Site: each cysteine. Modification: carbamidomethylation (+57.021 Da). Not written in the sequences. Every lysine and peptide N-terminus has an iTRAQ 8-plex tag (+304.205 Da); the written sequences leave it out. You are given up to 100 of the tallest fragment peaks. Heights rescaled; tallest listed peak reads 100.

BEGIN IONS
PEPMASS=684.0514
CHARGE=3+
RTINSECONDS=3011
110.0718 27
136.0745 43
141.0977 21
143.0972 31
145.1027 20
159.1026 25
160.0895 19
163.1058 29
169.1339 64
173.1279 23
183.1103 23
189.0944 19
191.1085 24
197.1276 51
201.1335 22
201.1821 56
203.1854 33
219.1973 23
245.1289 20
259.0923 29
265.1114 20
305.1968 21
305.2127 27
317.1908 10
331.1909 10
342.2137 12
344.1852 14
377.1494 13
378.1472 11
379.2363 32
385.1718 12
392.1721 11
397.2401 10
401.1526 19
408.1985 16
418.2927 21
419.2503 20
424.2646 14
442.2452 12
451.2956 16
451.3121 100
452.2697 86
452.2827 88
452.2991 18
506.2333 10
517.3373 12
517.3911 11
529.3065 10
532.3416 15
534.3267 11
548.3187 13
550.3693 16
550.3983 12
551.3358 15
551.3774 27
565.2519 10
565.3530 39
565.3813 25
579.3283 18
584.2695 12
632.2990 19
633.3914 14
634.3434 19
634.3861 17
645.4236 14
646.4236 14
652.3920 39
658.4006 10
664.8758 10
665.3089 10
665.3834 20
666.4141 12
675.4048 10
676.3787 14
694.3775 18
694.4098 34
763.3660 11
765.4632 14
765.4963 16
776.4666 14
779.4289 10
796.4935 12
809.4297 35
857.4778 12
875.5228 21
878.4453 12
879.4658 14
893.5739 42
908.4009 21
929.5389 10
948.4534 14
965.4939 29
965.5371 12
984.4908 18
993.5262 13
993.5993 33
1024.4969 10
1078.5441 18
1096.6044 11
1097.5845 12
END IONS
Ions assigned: 451.3121 (y1 +K), 565.3530 (y2 +N), 694.4098 (y3 +E), 857.4778 (y4 +Y), 529.3065 (y6++ +VT), 452.2827 (b1 +F), 652.3920 (b3 +VT), 765.4963 (b4 +L), 993.5993 (b6 +ID), 634.3434 (y8-H2O++), 634.3861 (b3-H2O), 136.0745 (imm(Y)), 305.2127 (tag ion)
Best hit: FVTLIDVTYENK - 99%
Modified residues: only the fixed ones
Theoretical neutral mass: 2049.1608 Da
Precursor mass error: -13.8 ppm
Intensity explained: 22%
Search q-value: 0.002
Order taken from the database: V2-T3, I5-D6, V7-T8

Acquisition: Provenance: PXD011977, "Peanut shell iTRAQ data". Taxon: Arachis hypogaea. Sample details: run type: fraction series; material: shell; extract: high-pH reversed-phase peptide fraction; itraq channels: mixed treatment conditions. Enzymatic digestion was performed using trypsin. Note that the instrument was TripleTOF 5600.